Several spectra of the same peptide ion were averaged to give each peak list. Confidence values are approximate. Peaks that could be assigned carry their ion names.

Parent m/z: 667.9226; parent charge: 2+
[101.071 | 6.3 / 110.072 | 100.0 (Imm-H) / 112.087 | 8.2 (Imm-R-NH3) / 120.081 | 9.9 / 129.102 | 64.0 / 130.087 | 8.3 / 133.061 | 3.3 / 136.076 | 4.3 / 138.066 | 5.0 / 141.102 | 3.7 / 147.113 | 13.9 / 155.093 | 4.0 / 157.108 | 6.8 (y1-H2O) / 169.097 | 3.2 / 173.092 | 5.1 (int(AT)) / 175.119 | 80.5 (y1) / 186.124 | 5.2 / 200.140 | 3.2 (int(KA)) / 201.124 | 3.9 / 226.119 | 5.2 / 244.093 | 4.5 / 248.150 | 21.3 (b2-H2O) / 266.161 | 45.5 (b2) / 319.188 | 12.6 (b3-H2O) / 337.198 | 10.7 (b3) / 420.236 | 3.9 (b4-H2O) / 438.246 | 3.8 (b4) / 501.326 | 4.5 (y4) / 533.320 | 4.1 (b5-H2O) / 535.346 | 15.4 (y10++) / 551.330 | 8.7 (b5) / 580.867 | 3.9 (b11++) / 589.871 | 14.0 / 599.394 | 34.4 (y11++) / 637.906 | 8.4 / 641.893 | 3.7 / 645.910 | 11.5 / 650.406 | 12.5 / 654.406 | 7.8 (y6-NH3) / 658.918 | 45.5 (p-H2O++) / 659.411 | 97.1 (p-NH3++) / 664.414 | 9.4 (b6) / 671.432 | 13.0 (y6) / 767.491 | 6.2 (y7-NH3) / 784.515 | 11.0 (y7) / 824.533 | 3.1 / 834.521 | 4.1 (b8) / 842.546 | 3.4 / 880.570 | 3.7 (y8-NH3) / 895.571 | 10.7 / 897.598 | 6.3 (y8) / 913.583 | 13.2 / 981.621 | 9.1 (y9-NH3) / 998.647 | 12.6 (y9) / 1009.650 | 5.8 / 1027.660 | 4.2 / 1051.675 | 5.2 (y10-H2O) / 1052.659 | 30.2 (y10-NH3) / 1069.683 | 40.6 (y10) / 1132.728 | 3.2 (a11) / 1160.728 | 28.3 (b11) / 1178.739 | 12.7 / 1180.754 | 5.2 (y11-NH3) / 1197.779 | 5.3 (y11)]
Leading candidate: HKATLLGLGLRR
Probability: 99%
Mods: none
Molecular formula: C59H107N21O14
Theoretical neutral mass: 1333.8306 Da
Bonds covered: 8 of 11
Protein match: Large ribosomal subunit protein uL30 (rpmD, P0AG51)
Order not shown by the fragments: G7-L8, G9-R11

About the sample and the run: The origin of the sample is Escherichia coli. Fragmentation = HCD.